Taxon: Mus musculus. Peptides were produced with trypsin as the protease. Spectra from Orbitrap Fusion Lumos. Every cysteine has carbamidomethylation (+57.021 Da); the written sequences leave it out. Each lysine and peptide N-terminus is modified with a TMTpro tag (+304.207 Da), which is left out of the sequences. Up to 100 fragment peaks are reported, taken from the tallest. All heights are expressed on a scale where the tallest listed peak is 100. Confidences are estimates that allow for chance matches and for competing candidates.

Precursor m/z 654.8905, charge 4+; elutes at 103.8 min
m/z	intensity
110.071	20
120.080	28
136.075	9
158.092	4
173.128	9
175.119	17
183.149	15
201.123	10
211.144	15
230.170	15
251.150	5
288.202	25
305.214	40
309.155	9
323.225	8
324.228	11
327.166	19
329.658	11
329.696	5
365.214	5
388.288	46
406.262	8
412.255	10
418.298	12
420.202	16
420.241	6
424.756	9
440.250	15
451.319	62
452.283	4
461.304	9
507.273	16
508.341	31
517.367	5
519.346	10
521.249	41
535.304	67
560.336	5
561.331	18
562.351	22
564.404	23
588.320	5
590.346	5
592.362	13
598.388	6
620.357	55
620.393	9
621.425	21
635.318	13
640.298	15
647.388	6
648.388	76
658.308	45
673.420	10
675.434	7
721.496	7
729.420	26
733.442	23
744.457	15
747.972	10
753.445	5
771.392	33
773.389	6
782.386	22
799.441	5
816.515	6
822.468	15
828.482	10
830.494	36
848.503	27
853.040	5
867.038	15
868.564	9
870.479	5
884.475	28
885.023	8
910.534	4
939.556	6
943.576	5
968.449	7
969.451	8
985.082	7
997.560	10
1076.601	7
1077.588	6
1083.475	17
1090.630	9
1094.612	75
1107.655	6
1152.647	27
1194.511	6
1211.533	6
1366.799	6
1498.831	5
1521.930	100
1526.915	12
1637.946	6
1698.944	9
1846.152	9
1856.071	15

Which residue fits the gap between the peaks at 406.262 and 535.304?
Delta = 129.042; match: glutamate (E) (residue mass 129.043).

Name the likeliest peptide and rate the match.
TEILSLEKPLLLHTGMGR - secure, 99%

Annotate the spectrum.
mz,ion
175.119,y1
420.202,y4
521.249,y5
658.308,y6
329.658,y6²⁺
771.392,y7
884.475,y8
997.560,y9
1094.612,y10
1526.915,y11
828.482,y12²⁺
885.023,y13²⁺
590.346,y13³⁺
1856.071,y14
985.082,y15²⁺
406.262,b1
535.304,b2
648.388,b3
848.503,b5
1090.630,b7
867.038,b10²⁺
1846.152,b11
158.092,y1-NH3
640.298,y6-H2O
1076.601,y10-H2O
1077.588,y10-NH3
1637.946,y12-H2O
830.494,b5-H2O
943.576,b6-H2O
620.393,a3
324.228,internal-PLL
675.434,internal-LEK
110.071,H immonium
305.214,intact tag

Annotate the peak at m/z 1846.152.
mz=1846.152; ion=b11; description=the first 11 residues (TEILSLEKPLL), charge 1+

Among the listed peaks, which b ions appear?
b1, b2, b3, b5, b7, b10 and b11.

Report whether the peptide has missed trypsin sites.
None present.